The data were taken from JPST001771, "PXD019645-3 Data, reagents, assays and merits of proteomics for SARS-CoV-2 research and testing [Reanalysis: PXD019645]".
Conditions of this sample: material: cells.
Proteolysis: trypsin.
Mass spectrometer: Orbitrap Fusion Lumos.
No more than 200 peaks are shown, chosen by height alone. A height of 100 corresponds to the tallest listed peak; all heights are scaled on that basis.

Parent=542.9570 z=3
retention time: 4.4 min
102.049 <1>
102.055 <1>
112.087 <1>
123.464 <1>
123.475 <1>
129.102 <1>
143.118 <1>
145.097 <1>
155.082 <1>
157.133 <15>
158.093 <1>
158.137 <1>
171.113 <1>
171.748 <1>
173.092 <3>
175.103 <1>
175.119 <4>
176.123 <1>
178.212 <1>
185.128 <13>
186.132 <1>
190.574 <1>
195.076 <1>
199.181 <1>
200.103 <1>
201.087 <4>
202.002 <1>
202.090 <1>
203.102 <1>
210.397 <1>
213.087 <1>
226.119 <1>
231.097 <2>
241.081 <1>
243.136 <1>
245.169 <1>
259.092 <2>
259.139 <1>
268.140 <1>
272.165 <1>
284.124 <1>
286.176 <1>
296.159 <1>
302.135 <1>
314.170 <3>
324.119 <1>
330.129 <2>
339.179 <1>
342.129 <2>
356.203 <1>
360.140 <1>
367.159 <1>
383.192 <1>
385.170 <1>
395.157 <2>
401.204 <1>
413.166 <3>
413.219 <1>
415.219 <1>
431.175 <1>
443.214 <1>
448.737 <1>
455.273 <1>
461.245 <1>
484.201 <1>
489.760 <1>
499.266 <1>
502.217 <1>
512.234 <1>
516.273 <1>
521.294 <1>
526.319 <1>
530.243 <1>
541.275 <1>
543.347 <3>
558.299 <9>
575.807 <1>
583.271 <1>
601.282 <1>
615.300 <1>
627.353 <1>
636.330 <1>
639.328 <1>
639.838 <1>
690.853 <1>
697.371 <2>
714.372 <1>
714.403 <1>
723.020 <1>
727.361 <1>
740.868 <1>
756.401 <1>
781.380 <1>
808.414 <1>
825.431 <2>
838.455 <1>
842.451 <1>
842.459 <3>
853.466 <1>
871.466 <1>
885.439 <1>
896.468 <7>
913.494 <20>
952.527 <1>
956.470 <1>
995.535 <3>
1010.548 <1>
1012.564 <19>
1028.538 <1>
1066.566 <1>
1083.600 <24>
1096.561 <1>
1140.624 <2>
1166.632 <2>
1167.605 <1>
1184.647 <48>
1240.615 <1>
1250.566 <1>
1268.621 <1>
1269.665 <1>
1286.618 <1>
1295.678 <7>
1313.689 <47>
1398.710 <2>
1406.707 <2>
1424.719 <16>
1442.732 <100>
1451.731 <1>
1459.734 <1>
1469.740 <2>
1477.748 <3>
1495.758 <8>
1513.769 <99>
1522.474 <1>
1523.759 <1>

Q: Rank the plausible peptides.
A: IAEETAVAQRPGGATR
Match confidence: 99%

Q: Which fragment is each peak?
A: imm(E) at 102.055, imm(R-NH3) at 112.087, int. AV-CO at 143.118, int. TA-CO at 145.097, int. PG at 155.082, a2 at 157.133, y1-NH3 at 158.093, a2 iso1 at 158.137, int. AV at 171.113, int. TA at 173.092, y1 at 175.119, y1 iso1 at 176.123, b2 at 185.128, b2 iso1 at 186.132, int. AQ at 200.103, int. AE at 201.087, int. AE iso1 at 202.090, int. ET-CO at 203.102, int. ET-H2O at 213.087, int. ET at 231.097, int. EE-H2O at 241.081, int. EE at 259.092, y2-NH3 at 259.139, int. ETA-H2O at 284.124, a3 at 286.176, b3-H2O at 296.159, int. ETA at 302.135, b3 at 314.170, int. AEE at 330.129, int. EET-H2O at 342.129, int. AQR at 356.203, int. EET at 360.140, int. ETAV at 401.204, y8-NH3++ at 413.219, a4 at 415.219, int. AEET at 431.175, b4 at 443.214, y9-NH3++ at 448.737, int. VAQR at 455.273, y5 at 461.245, y6-NH3 at 541.275, y6 at 558.299, b6 at 615.300, y7-NH3 at 697.371, b7 at 714.372, y7 at 714.403, y8-NH3 at 825.431, y8 at 842.459, y9-NH3 at 896.468, y9 at 913.494, y10-NH3 at 995.535, y10 at 1012.564, y11-NH3 at 1066.566, y11 at 1083.600, y12 at 1184.647, y13-H2O at 1295.678, y13 at 1313.689, y14-H2O at 1424.719, y14 at 1442.732, y15-H2O at 1495.758, y15 at 1513.769

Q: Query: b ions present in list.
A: b2, b3, b4, b6 and b7.

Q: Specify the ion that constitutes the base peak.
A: The ion observed at m/z 1442.732 is y14. It represents the last 14 residues (EETAVAQRPGGATR), charge 1+.